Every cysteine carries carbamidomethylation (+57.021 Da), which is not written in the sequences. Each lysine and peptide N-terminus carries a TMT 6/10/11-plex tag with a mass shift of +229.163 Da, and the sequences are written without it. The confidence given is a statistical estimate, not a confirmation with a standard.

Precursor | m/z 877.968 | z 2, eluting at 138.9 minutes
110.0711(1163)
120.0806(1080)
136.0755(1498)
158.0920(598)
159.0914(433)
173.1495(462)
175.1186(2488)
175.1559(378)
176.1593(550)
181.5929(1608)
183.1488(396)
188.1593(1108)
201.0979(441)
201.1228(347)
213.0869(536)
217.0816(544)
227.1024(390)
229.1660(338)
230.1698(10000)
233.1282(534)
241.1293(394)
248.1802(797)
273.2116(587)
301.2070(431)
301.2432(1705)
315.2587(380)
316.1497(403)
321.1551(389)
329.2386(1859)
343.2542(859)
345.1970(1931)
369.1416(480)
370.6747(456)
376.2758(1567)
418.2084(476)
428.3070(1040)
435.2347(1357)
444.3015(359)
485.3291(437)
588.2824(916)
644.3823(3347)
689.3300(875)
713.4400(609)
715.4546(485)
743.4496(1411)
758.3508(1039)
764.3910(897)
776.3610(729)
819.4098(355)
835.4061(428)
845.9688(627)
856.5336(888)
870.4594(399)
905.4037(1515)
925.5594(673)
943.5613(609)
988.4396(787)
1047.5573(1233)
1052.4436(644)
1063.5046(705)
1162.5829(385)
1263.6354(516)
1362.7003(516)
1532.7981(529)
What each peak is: 175.1186 y1; 329.2386 b1; 428.3070 b2; 644.3823 b4; 743.4496 b5; 856.5336 b6; 943.5613 b7; 158.0920 y1-NH3; 835.4061 y8-CH4SO; 1047.5573 y10-CH4SO; 1162.5829 y11-CH4SO; 1263.6354 y12-CH4SO; 1362.7003 y13-CH4SO; 925.5594 b7-H2O; 301.2432 a1; 715.4546 a5; 845.9688 precursor-CH4SO 2+; 316.1497 int VTD; 120.0806 imm(F); 230.1698 tag ion
Best candidate: VVTDVLSASQGFM(ox)R [secure]
Formula: C73[13C]4H128N19[15N]O24S
Cleavages seen: 7 of 13
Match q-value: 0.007
Precursor neutral mass: 1753.921 Da
Residues whose order the peaks leave open: T3-D4, A8-M13

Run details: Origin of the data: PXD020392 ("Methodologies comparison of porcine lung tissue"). The material is from Sus scrofa domesticus. Conditions of this sample: material: lung tissue; tmt mix: control and hydrogen sulfide inhalation lung samples; fraction: fraction 4. The peptides come from proteins digested with trypsin. Note that the data were acquired on Orbitrap Fusion Lumos with HCD fragmentation.